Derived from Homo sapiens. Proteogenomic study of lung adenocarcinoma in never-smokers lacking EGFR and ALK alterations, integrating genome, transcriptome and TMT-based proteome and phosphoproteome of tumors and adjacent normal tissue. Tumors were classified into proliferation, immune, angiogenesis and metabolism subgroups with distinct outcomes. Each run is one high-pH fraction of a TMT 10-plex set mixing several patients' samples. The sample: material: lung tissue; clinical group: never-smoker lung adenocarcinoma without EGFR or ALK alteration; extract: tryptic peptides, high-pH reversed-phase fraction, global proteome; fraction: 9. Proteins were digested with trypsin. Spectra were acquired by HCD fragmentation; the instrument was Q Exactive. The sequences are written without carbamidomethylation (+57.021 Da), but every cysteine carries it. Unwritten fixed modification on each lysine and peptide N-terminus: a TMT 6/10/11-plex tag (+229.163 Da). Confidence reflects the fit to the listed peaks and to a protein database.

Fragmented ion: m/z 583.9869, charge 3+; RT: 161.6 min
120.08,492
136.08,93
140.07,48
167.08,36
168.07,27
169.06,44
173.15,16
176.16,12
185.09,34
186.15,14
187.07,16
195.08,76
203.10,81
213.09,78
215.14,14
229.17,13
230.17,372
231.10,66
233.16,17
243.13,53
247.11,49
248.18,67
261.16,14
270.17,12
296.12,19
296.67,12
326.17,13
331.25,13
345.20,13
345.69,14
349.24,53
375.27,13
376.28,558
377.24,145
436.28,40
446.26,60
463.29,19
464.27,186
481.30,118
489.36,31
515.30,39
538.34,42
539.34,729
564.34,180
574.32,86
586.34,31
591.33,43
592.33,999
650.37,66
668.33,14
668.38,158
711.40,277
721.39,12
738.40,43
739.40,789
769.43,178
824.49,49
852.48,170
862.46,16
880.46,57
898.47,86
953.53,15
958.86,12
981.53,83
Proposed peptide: FSQFLETEYK
Confidence in the match: 99%
Chemical formula: C77[13C]8H126N14[15N]2O23; Monoisotopic mass: 1748.9391 Da; Precursor mass error: -0.1 ppm; Intensity explained: 87%; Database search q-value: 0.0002; Source protein: Glycogen phosphorylase, liver form (PYGL, P06737); Position in protein: 546-555; Precursor neutral mass: 1748.939 Da
Peak identities: 120.08 [imm(F)], 136.08 [imm(Y)], 203.10 [int. ET-CO], 213.09 [int. ET-H2O], 215.14 [int. LE-CO], 230.17 [whole tag], 231.10 [int. ET], 233.16 [int. FL-CO], 243.13 [int. LE], 261.16 [int. FL], 270.17 [y2^2], 349.24 [a1], 376.28 [y1], 377.24 [b1], 436.28 [a2], 446.26 [b2-H2O], 464.27 [b2], 539.34 [y2], 564.34 [a3], 574.32 [b3-H2O], 592.33 [b3], 650.37 [y3-H2O], 668.38 [y3], 711.40 [a4], 721.39 [b4-H2O], 739.40 [b4], 769.43 [y4], 824.49 [a5], 852.48 [b5], 880.46 [y5-H2O], 898.47 [y5], 953.53 [a6], 981.53 [b6]